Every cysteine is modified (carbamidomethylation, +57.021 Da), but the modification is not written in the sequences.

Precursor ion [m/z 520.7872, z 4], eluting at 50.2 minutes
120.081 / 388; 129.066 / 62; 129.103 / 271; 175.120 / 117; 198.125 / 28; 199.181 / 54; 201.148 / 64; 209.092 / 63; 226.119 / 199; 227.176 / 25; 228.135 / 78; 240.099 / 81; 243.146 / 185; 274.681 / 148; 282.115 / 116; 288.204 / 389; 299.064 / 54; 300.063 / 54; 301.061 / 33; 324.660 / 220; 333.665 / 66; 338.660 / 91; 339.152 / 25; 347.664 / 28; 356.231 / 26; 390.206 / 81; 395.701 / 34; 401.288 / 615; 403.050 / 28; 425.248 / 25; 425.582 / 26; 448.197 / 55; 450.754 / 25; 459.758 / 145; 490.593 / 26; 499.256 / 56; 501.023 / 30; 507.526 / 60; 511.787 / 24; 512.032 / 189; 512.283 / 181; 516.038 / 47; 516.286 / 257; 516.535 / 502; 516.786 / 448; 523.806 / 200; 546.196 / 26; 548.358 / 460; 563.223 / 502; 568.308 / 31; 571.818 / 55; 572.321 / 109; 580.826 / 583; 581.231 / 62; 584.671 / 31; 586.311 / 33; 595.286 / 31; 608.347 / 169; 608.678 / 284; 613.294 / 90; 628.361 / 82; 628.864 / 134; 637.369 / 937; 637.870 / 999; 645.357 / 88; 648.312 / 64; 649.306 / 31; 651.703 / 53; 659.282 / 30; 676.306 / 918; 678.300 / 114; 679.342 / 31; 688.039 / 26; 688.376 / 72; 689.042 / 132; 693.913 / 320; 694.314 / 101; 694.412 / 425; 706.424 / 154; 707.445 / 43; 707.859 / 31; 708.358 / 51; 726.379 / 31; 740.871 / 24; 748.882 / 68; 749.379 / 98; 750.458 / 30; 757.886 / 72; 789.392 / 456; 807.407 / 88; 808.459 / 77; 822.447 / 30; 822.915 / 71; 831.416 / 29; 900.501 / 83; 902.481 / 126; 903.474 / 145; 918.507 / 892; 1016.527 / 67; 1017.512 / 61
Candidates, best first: {"Q(+0.98)QAHDLLINKPDGTFLLR": "80%", "QQ(+0.98)AHDLLINKPDGTFLLR": "20%"}
Observed mass: 2079.120 Da
Fragment matches, assuming the first: 637.870 [y11²⁺+i] | 637.369 [y11²⁺] | 676.306 [b6-H2O] | 918.507 [y8] | 401.288 [y3] | 580.826 [y10²⁺] | 516.535 [prec-NH3⁴⁺] | 563.223 [b5-H2O] | 548.358 [y4] | 789.392 [b7-H2O] | 516.786 [prec-NH3⁴⁺+i] | 694.412 [y12²⁺+i] | 288.204 [y2] | 120.081 [imm F] | 693.913 [y12²⁺] | 608.678 [y16³⁺+i] | 516.286 [prec-H2O⁴⁺] | 523.806 [y9²⁺] | 243.146 [int. NK] | 608.347 [y16³⁺] | 706.424 [y6] | 274.681 [y4²⁺] | 459.758 [y8²⁺] | 902.481 [b8-H2O] | 175.120 [y1] | 282.115 [b5-H2O²⁺] | 694.314 [b6] | 338.660 [b6-H2O²⁺] | 807.407 [b7] | 900.501 [y8-H2O] | 628.361 [y11-H2O²⁺] | 240.099 [b2-H2O] | 228.135 [int. IN] | 757.886 [b14-H2O²⁺] | 1016.527 [b9-H2O] | 201.148 [y3²⁺] | 581.231 [b5] | 1017.512 [b9-NH3] | 448.197 [b4-H2O] | 571.818 [y10-H2O²⁺] | 199.181 [int. LL-CO] | 708.358 [b13-NH3²⁺+i] | 679.342 [b12-NH3²⁺] | 707.859 [b13-NH3²⁺] | 584.671 [y15³⁺] | 750.458 [y13²⁺] | 831.416 [b15-H2O²⁺] | 347.664 [b6²⁺] | 425.582 [y11³⁺+i] | 356.231 [int. INK] | 450.754 [y8-H2O²⁺] | 227.176 [int. LL] | 425.248 [y11³⁺] | 339.152 [b6-NH3²⁺]

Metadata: Taxonomy: Homo sapiens. Digestion was done with trypsin. The fragmentation method was HCD.